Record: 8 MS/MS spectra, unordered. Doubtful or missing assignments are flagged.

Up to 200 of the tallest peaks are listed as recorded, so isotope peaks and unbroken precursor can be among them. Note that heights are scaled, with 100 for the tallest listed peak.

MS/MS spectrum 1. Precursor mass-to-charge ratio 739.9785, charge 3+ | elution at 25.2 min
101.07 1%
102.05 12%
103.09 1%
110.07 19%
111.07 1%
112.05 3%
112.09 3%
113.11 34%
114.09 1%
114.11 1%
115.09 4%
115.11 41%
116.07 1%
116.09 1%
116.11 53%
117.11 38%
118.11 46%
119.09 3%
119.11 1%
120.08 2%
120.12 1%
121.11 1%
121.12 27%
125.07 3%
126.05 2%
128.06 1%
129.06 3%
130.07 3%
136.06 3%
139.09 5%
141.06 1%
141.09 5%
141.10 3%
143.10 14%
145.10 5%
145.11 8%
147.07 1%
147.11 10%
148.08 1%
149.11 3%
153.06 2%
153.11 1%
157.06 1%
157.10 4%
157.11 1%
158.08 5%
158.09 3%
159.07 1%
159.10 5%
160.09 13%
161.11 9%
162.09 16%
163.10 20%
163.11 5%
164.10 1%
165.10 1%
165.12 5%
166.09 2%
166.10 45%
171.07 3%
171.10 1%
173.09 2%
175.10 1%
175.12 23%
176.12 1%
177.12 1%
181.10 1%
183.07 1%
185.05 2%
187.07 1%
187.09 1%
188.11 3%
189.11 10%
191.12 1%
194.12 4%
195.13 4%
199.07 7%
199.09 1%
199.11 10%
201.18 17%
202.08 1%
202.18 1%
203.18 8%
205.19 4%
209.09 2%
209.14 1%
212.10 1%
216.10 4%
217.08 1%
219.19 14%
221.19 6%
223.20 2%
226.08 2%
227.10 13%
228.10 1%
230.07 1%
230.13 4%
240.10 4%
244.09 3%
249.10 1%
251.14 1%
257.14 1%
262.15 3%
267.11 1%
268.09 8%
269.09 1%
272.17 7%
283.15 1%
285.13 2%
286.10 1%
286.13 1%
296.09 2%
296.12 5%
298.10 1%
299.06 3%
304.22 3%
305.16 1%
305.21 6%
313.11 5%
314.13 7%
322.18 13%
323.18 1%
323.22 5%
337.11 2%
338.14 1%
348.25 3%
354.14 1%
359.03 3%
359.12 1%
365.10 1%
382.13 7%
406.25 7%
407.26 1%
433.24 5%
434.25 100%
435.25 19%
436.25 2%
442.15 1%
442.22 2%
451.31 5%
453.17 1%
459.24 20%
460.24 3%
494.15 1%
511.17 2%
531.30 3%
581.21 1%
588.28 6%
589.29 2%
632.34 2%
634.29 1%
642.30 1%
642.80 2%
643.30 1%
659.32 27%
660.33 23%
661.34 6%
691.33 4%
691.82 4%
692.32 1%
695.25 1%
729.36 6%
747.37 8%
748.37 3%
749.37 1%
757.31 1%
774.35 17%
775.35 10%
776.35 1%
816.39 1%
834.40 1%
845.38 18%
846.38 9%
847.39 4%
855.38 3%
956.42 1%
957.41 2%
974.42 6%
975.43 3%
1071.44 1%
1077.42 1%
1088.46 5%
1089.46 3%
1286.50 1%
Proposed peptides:
1. [iTRAQ8plex]-EPESS[Phospho]TDNEADAEHFR (prob. 55%)
2. [iTRAQ8plex]-EPESST[Phospho]DNEADAEHFR (prob. 30%)
3. [iTRAQ8plex]-EPES[Phospho]STDNEADAEHFR (prob. 10%)
Peak identities, assuming the first:
b1	434.25
reporter	116.11
reporter	118.11
reporter	115.11
reporter	117.11
reporter	113.11
y5	659.32
reporter	121.12
y1	175.12
y3	459.24
immonium H	110.07
b1 iso1	435.25
y7	845.38
y6	774.35
y2	322.18
immonium E	102.05
y6 iso1	775.35
y7 iso1	846.38
b4	747.37
int. PES	314.13
a1	406.25
y8	974.42
tag ion	305.21
b4-H2O	729.36
y4	588.28
y9	1088.46
int. PES-H2O	296.12
y7 iso2	847.39
y3^2	230.13
b4 iso1	748.37
y9 iso1	1089.46
y1-NH3	158.09
y3 iso1	460.24
y8 iso1	975.43
immonium R-NH3	112.09
b2	531.30
y3-NH3	442.22
y4 iso1	589.29
a3	632.34
b1 iso2	436.25
y9-NH3	1071.44
y6 iso2	776.35
b5-H3PO4	816.39
y8-H2O	956.42
y6-NH3	757.31
reporter	119.11
immonium H iso1	111.07
y1-H2O	157.11
int. AEH	338.14
reporter	114.11
reporter	121.11
y2-NH3	305.16
int. DNE	359.12
a1 iso1	407.26
y1 iso1	176.12
reporter	120.12

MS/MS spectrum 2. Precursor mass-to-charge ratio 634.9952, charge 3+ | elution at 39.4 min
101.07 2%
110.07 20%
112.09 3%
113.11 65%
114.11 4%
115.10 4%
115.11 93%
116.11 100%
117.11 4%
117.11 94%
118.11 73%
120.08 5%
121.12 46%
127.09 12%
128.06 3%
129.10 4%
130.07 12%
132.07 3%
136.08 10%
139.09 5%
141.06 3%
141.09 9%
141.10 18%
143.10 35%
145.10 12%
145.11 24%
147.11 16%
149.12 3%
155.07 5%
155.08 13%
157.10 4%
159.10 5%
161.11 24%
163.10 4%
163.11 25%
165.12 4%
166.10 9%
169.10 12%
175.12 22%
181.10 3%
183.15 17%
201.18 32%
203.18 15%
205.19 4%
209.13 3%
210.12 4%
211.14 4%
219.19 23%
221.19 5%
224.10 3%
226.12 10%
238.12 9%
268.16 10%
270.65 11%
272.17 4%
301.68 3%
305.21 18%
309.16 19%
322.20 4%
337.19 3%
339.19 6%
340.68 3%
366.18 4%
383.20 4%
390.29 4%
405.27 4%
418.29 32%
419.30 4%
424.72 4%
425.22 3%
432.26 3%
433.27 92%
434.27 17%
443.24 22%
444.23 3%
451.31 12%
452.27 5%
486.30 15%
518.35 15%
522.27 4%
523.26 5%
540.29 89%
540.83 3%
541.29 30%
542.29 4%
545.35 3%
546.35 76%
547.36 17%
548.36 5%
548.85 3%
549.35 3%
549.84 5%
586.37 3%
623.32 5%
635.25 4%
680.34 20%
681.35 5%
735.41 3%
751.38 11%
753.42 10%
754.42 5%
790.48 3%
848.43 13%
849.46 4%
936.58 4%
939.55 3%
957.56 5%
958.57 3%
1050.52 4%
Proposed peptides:
1. [iTRAQ8plex]-QLPLGSGPAGT[Phospho]PPGNR (prob. 99%)
Peak identities:
reporter	116.11
reporter	117.11
reporter	115.11
b1	433.27
y5	540.29
b2	546.35
reporter	118.11
reporter	113.11
reporter	121.12
y5 iso1	541.29
y1	175.12
y4	443.24
y7-H3PO4	680.34
tag ion	305.21
b2 iso1	547.36
b1 iso1	434.27
a2	518.35
y9-H3PO4	848.43
y8-H3PO4	751.38
y5^2	270.65
int. PLG	268.16
int. GPA	226.12
y7-H3PO4 iso1	681.35
b7	957.56
y6-H3PO4	623.32
b2 iso2	548.36
y5-NH3	523.26
int. PPGN	366.18
y9-H3PO4^2	424.72
reporter	114.11
a1	405.27
reporter	117.11
b7 iso1	958.57
b7-H2O	939.55
immonium R-NH3	112.09
y7-H3PO4^2	340.68
y4-H2O	425.22
immonium Q	101.07

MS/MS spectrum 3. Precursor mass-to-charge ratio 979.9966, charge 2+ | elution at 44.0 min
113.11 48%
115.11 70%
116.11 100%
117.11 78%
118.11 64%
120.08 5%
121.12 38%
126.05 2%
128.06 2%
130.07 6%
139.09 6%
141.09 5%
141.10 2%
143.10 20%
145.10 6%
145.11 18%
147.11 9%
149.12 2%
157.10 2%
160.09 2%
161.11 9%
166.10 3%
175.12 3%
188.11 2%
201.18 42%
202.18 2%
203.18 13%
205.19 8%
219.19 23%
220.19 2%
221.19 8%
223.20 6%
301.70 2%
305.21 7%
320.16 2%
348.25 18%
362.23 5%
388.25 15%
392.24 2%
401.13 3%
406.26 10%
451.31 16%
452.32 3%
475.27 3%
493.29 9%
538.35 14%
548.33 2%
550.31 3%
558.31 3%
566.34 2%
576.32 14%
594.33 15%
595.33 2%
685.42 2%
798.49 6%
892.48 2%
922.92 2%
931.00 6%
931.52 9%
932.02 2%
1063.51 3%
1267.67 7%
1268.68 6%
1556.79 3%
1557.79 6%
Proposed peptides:
1. [iTRAQ8plex]-TSTPS[Phospho]STDLFSK[iTRAQ8plex] (prob. 45%)
2. [iTRAQ8plex]-TSTPSS[Phospho]TDLFSK[iTRAQ8plex] (prob. 35%)
3. [iTRAQ8plex]-TSTPSST[Phospho]DLFSK[iTRAQ8plex] (prob. 20%)
Peak identities, assuming the first:
reporter	116.11
reporter	117.11
reporter	115.11
reporter	118.11
reporter	113.11
reporter	121.12
y1	451.31
b3	594.33
y2	538.35
b3-H2O	576.32
b1	406.26
b2	493.29
tag ion	305.21
y9-H3PO4	1267.67
y9-H3PO4 iso1	1268.68
y4	798.49
precursor-H3PO4^2	931.00
b2-H2O	475.27
b8-H3PO4	1063.51
y1 iso1	452.32
y3	685.42
a3	566.34
b3 iso1	595.33

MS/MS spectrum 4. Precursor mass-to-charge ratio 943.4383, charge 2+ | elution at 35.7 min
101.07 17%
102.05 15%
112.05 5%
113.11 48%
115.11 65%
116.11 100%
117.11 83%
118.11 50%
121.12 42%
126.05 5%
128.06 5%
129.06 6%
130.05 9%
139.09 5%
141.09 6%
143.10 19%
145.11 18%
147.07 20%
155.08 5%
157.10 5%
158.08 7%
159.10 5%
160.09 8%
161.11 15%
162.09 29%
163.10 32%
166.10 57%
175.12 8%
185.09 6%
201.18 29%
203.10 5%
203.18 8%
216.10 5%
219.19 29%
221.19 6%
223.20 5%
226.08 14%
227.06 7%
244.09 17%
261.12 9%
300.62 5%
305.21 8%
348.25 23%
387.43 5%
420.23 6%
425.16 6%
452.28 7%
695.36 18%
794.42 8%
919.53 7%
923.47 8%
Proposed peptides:
1. [iTRAQ8plex]-FENVEQENETTNQ (prob. 99%)
Peak identities:
reporter	116.11
reporter	117.11
reporter	115.11
reporter	118.11
reporter	113.11
reporter	121.12
y1	147.07
b3	695.36
y2-NH3	244.09
immonium Q	101.07
immonium E	102.05
y2	261.12
y1-NH3	130.05
b5	923.47
b4	794.42
tag ion	305.21
b1	452.28
y1-H2O	129.06

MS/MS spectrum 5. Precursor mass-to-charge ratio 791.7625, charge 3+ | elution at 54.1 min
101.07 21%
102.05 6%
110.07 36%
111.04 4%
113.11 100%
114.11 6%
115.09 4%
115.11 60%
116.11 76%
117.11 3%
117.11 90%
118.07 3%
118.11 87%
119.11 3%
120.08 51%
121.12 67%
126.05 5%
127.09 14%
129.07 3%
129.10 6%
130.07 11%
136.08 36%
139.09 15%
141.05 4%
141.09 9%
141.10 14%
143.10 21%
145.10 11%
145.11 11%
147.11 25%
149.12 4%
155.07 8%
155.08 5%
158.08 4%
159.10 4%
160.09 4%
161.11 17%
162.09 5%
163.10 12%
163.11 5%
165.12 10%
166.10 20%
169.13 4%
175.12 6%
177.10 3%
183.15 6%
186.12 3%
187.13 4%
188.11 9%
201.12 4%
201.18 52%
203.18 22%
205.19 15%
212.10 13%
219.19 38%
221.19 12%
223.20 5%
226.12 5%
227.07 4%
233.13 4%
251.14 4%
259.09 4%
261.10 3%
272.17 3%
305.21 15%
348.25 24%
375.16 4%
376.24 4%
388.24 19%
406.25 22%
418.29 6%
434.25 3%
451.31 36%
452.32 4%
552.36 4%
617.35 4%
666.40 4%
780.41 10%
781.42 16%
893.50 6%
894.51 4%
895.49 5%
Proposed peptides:
1. [iTRAQ8plex]-TPNYLTQEDILDNTK[iTRAQ8plex] (prob. 99%)
Peak identities:
reporter	113.11
reporter	117.11
reporter	118.11
reporter	116.11
reporter	121.12
reporter	115.11
y1	451.31
immonium Y	136.08
b1	406.25
immonium Q	101.07
y4	781.42
tag ion	305.21
b4	780.41
reporter	114.11
b5	893.50
immonium E	102.05
b3	617.35
y5	894.51
y3	666.40
y1 iso1	452.32
y2	552.36
reporter	119.11
reporter	117.11

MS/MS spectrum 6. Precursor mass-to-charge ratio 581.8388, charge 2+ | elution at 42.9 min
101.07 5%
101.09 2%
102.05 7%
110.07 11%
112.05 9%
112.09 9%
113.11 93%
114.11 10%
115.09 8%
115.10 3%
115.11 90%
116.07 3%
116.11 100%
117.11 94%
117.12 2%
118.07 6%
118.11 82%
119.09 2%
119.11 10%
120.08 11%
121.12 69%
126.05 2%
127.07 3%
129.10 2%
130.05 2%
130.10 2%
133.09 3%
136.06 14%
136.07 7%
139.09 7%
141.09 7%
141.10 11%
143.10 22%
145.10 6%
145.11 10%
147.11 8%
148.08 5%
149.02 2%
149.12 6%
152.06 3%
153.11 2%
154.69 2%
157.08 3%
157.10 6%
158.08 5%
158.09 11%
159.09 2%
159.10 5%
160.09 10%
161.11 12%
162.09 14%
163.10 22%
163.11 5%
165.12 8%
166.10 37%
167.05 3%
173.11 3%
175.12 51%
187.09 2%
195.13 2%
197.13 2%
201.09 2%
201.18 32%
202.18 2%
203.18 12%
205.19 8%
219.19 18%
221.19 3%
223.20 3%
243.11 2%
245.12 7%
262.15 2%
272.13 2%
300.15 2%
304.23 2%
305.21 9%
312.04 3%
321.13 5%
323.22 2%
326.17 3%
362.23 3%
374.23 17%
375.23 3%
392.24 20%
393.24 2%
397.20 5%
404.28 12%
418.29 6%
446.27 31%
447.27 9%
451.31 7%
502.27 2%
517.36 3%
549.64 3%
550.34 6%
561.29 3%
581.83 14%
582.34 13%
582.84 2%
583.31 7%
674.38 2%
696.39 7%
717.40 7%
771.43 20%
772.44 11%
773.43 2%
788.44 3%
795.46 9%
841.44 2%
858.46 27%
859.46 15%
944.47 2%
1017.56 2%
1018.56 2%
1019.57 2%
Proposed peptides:
1. [iTRAQ8plex]-SPLDALSR (prob. 99%)
Peak identities:
reporter	116.11
reporter	117.11
reporter	113.11
reporter	115.11
reporter	118.11
reporter	121.12
y1	175.12
y4	446.27
y7	771.43
b1	392.24
precursor^2	581.83
precursor^2 iso1	582.34
y1-NH3	158.09
reporter	114.11
reporter	119.11
immonium R-NH3	112.09
y4 iso1	447.27
b4	717.40
y2-NH3	245.12
int. PLDA	397.20
b5	788.44
int. PLD	326.17
y5	561.29
y6	674.38
y2	262.15
precursor^2 iso2	582.84
reporter	117.12
b1 iso1	393.24
int. LDA	300.15

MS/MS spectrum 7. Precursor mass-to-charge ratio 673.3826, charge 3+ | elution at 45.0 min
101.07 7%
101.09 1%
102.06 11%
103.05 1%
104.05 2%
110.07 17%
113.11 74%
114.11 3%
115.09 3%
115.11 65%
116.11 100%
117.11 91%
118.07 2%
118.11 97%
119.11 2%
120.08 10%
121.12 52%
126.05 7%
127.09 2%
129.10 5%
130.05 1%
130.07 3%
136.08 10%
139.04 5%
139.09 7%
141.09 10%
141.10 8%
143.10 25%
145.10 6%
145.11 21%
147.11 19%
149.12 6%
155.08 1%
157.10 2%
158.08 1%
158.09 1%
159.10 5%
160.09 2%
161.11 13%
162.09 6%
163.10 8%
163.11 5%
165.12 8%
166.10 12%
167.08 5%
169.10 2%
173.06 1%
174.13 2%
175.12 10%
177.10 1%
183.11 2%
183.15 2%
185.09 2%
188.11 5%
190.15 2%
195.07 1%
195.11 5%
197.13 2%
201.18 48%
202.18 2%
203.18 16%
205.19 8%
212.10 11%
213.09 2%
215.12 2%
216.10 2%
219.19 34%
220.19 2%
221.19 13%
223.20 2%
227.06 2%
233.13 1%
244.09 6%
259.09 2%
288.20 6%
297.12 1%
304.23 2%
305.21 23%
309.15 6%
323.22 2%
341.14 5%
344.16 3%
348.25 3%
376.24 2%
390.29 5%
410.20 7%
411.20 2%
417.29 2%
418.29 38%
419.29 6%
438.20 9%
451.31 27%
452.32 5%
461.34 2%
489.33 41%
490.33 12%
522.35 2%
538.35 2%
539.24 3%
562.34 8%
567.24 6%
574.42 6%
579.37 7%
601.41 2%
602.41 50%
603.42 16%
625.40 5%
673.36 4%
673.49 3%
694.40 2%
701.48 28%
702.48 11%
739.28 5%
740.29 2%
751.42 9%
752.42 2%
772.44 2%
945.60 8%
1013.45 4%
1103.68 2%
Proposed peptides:
1. [iTRAQ8plex]-IALVPPNEEGDQK[iTRAQ8plex] (prob. 99%)
Peak identities:
reporter	116.11
reporter	118.11
reporter	117.11
reporter	113.11
reporter	115.11
reporter	121.12
b3	602.41
b2	489.33
b1	418.29
b4	701.48
y1	451.31
tag ion	305.21
b3 iso1	603.42
b2 iso1	490.33
b4 iso1	702.48
immonium E	102.06
y4	751.42
int. PPNE	438.20
y2-NH3	562.34
y2	579.37
immonium Q	101.07
int. PPN	309.15
b1 iso1	419.29
a3	574.42
int. PPNEE	567.24
a1	390.29
int. PNE	341.14
y1 iso1	452.32
reporter	114.11
a4	673.49
y4 iso1	752.42
y3	694.40
reporter	119.11
a2	461.34

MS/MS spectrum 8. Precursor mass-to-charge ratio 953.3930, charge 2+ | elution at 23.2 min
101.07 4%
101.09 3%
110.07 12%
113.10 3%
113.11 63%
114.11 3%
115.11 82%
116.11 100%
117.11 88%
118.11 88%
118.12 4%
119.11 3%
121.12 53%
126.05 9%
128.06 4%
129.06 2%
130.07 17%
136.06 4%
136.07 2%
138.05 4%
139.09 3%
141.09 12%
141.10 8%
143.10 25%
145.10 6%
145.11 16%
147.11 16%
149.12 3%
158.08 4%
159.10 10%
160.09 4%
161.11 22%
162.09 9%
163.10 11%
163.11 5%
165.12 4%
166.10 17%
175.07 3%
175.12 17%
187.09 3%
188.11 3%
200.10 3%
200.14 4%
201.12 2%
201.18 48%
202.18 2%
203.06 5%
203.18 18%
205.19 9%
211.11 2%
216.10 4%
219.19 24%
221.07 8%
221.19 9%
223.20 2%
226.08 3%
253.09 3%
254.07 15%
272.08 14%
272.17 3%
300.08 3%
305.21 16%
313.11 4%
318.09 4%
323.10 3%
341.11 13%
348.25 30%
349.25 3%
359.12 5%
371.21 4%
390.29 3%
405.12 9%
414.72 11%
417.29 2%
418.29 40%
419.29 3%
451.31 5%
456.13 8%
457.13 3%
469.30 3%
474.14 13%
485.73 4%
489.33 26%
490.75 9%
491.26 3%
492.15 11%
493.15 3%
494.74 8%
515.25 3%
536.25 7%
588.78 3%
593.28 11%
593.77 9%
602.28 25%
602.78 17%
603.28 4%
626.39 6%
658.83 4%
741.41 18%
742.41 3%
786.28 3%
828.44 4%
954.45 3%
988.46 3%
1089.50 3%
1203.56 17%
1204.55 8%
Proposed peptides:
1. [iTRAQ8plex]-IAHDSC[Carbamidomethyl]TNIS[Phospho]SDSD (prob. 75%)
2. [iTRAQ8plex]-IAHDSC[Carbamidomethyl]TNISS[Phospho]DSD (prob. 15%)
3. [iTRAQ8plex]-IAHDSC[Carbamidomethyl]TNISSDS[Phospho]D (prob. 5%)
Peak identities, assuming the first:
reporter	116.11
reporter	118.11
reporter	117.11
reporter	115.11
reporter	113.11
reporter	121.12
b1	418.29
b2	489.33
b8^2	602.28
b4	741.41
b8^2 iso1	602.78
b8	1203.56
immonium H	110.07
b8-H2O^2	593.28
y5-H3PO4	492.15
y4-H2O	405.12
b8-NH3^2	593.77
b8 iso1	1204.55
y2	221.07
b7-H2O^2	536.25
b3	626.39
y2-H2O	203.06
b5	828.44
y3-H2O	318.09
reporter	118.12
b9^2	658.83
b6	988.46
b4 iso1	742.41
a1	390.29
b1 iso1	419.29
b7	1089.50
y5-H3PO4 iso1	493.15
reporter	119.11
reporter	114.11

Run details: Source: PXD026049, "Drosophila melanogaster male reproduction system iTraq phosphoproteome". The specimen is from Drosophila melanogaster. The sample: material: male reproductive system (testis, accessory gland, ejaculatory duct, ejaculatory bulb); extract: TiO2 phosphopeptide enrichment; mixed conditions: Wolbachia wMel-infected and uninfected males, 3 replicates each. Digestion of the proteins employed trypsin. Note that the data were acquired on Q Exactive HF with HCD fragmentation.